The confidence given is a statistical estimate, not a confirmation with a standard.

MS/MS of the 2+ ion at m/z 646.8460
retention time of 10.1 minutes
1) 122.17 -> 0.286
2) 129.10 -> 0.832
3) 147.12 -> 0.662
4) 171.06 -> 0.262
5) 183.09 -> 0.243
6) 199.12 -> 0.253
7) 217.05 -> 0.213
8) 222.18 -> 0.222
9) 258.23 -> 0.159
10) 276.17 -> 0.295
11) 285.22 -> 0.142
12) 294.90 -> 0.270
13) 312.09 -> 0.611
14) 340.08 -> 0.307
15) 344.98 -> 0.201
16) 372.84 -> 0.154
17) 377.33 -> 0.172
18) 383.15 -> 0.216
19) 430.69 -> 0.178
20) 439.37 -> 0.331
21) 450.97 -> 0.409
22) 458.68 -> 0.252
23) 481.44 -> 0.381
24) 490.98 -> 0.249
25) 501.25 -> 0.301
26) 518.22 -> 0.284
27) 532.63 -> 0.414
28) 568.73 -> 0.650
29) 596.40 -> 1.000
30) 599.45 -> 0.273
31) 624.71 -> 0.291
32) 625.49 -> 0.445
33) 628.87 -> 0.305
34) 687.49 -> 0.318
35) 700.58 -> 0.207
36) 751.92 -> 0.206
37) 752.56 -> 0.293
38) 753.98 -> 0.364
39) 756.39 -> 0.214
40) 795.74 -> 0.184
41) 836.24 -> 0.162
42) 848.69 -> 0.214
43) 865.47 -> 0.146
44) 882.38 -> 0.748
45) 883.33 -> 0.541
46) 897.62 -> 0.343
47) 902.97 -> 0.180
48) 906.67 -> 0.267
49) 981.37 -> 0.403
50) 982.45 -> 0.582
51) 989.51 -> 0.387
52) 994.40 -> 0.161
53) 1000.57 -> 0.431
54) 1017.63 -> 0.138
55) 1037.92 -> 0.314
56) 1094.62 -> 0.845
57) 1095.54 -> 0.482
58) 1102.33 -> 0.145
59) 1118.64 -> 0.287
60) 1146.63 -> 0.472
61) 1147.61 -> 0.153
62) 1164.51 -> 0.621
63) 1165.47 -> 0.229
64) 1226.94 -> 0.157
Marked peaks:
y1: 147.12
y2: 276.17
y3: 439.37
y5: 625.49
y7: 882.38
y8: 981.37
y9: 1094.62
y10++: 596.40
b2: 199.12
b3: 312.09
b9: 1017.63
b10: 1146.63
y1-H2O: 129.10
y2-H2O: 258.23
y7-NH3: 865.47
a2: 171.06
a4: 383.15
a10: 1118.64
y7 isotope: 883.33
y9 isotope: 1095.54
b10 isotope: 1147.61
Peptide candidates:
1) TPLVTREGYEK - 0.99
Explained intensity: 43% | Bonds covered: 8 of 10 | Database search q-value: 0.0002 | Precursor neutral mass: 1291.677 Da

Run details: Digestion: trypsin. How were the spectra acquired? On Orbitrap Fusion, using HCD. MS2 resolution: low (0.5 m/z tolerance).